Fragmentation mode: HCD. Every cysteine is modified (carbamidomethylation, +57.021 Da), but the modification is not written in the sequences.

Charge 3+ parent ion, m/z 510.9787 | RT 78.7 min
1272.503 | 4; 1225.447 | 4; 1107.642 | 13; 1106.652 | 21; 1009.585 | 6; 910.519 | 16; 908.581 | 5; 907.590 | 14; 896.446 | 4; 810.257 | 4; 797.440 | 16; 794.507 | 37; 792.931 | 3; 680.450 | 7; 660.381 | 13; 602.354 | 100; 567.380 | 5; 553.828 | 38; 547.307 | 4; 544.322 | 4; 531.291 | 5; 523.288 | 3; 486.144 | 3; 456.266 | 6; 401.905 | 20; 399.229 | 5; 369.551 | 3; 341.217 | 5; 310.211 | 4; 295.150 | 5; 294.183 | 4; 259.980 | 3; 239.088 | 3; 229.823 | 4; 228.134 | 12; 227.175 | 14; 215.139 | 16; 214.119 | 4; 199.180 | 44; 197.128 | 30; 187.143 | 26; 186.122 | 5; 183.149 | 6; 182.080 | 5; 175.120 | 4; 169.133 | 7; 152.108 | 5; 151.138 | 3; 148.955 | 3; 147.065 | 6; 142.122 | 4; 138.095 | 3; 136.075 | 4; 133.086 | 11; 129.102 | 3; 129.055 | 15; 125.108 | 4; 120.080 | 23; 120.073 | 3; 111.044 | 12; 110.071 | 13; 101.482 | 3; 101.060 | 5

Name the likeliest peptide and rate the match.
LTLPPVLHLQLMR (99%)

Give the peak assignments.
{"110.071": "imm H", "175.120": "y1", "187.143": "a2", "197.128": "b2-H2O", "215.139": "b2", "294.183": "PPV internal", "310.211": "b3-H2O", "399.229": "y6++", "401.905": "y10+++", "544.322": "PPVLH internal", "547.307": "y4", "553.828": "y9++", "602.354": "y10++", "660.381": "y5", "797.440": "y6", "910.519": "y7", "1009.585": "y8", "1106.652": "y9"}